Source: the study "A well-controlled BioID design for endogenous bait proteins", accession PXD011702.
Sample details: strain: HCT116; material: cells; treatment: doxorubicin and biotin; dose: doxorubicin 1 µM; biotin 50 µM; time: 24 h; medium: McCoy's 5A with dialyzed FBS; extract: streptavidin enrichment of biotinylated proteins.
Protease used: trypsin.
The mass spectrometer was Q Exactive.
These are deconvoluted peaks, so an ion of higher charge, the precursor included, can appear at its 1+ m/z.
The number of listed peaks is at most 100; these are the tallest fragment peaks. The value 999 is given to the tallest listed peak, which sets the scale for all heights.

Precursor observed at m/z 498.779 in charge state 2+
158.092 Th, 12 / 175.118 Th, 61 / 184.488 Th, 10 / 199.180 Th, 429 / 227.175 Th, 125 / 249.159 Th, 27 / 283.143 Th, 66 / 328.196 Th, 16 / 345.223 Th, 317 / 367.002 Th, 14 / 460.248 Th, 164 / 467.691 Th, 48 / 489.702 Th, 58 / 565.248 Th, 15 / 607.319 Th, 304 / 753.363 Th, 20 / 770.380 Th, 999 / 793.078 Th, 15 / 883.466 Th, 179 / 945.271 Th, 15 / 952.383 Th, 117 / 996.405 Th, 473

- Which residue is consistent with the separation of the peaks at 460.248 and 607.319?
  Measured gap 147.071 versus residue mass 147.068: a match to phenylalanine (F).

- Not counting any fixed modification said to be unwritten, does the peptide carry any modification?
  No modification to report.

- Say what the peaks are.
  175.12: y(1)+
345.22: y(3)+
460.25: y(4)+
607.32: y(5)+
770.38: y(6)+
883.47: y(7)+
227.18: b(2)+
158.09: y(1)-NH3+
328.20: y(3)-NH3+
753.36: y(6)-NH3+
199.18: a(2)+

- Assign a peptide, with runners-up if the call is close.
  LLYFDGLR (99%)

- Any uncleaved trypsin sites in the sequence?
  Count: 0.

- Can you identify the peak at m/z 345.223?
  You are looking at y(3)+ at m/z 345.223, which corresponds to the last 3 residues (GLR), charge 1+.